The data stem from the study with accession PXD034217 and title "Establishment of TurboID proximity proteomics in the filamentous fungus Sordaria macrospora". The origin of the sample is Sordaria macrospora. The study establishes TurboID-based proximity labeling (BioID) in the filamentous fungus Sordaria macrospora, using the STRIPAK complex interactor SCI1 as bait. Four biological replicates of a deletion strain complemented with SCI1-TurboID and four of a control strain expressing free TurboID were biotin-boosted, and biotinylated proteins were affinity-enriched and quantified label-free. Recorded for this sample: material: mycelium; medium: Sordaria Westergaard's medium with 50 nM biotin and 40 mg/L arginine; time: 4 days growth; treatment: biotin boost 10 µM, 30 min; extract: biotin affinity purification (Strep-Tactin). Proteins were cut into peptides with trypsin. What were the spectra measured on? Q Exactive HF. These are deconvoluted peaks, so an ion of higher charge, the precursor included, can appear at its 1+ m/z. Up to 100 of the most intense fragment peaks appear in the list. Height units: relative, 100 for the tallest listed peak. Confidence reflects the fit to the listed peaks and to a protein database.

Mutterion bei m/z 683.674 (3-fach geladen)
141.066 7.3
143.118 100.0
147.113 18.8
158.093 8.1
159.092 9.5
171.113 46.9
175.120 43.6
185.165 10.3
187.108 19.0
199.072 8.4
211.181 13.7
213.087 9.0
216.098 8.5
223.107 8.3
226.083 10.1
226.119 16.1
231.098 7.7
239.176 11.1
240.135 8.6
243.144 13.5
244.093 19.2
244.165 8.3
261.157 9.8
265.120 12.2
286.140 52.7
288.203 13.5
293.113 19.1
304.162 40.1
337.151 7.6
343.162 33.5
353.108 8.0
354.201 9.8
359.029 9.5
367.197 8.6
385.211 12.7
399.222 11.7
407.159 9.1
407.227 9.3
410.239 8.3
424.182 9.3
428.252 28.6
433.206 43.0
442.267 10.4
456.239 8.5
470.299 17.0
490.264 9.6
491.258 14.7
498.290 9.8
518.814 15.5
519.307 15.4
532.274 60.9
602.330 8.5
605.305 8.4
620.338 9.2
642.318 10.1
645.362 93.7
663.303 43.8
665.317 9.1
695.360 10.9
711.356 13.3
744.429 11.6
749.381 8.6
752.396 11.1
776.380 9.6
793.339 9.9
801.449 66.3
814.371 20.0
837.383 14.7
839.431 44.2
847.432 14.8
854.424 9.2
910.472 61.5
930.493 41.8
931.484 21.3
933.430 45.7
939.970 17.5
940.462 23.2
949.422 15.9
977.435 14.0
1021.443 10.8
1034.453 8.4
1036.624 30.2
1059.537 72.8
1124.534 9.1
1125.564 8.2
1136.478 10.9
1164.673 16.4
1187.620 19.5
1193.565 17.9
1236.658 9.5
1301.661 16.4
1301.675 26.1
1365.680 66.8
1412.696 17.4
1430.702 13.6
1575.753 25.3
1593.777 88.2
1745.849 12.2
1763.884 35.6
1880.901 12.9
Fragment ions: 175.12 (y1 +R), 304.16 (y2 +E), 433.21 (y3 +E), 532.27 (y4 +V), 645.36 (y5 +L), 744.43 (y6 +V), 801.45 (y7 +G), 930.49 (y8 +E), 1059.54 (y9 +E), 1187.62 (y10 +K), 1301.68 (y11 +N), 1430.70 (y12 +E), 1593.78 (y13 +Y), 1763.88 (y15 +GI), 939.97 (y16^2+ +D), 171.11 (b2 +GL), 286.14 (b3 +D), 343.16 (b4 +G), 1745.85 (b16), 158.09 (y1-NH3), 1412.70 (y12-H2O), 1575.75 (y13-H2O), 143.12 (a2), 216.10 (int(EN-CO)), 226.08 (int(EN-H2O)), 243.14 (int(NK)), 244.09 (int(EN)), 265.12 (int(YE-CO)), 293.11 (int(YE)), 399.22 (int(LDGI)), 407.16 (int(YEN))
ID: GLDGIYENKEEGVLVEER, 0.99
Formula: C88H141N23O33
Theoretical neutral mass: 2048.0062 Da
Share of listed intensity explained: 51%
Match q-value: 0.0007
Observed mass: 2048.000 Da
Stretches of unproven order: G1-L2